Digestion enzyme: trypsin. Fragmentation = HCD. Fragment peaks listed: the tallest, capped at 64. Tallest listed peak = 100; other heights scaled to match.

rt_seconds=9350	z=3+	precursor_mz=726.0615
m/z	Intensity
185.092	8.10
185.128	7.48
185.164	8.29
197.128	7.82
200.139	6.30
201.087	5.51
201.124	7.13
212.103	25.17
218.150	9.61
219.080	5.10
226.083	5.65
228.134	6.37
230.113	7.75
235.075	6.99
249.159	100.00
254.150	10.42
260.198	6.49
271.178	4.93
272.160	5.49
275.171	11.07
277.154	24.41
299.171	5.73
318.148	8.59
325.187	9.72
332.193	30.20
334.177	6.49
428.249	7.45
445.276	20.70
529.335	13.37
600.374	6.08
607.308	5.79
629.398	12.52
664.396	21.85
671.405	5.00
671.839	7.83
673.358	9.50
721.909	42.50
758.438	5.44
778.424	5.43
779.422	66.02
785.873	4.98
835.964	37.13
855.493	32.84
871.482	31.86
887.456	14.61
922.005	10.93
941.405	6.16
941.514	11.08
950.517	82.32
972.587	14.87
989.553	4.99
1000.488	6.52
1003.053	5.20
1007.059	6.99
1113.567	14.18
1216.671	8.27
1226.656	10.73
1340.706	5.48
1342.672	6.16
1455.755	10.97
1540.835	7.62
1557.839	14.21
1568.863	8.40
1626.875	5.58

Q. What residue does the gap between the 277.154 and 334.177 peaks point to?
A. Gap 57.023: glycine (G), residue mass 57.021.

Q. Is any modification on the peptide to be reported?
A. The answer is yes: deamidation on N7.

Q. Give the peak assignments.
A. [(218.150, "y2 +AK"), (275.171, "y3 +G"), (332.193, "y4 +G"), (445.276, "y5 +L"), (629.398, "y7 +AI"), (972.587, "y10 +PFV"), (664.396, "y13(2+) +AQR"), (721.909, "y14(2+) +D"), (1557.839, "y15 +N(+0.98)"), (779.422, "y15(2+)"), (835.964, "y16(2+) +L"), (871.482, "y17(2+) +A"), (922.005, "y18(2+) +T"), (950.517, "y19(2+) +G"), (1007.059, "y20(2+) +L"), (277.154, "b2 +YL"), (334.177, "b3 +G"), (200.139, "y2-H2O"), (201.124, "y2-NH3"), (428.249, "y5-NH3"), (941.514, "y19-H2O(2+)"), (249.159, "a2"), (185.128, "int(AL)"), (212.103, "int(GTA-H2O)"), (228.134, "int(LGG)"), (230.113, "int(GTA)"), (254.150, "int(LGT-H2O)"), (272.160, "int(LGT)"), (299.171, "int(LGGA)")]

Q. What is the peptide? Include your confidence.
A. YLGTALN(+0.98)DAQRPFVAILGGAK
How sure: secure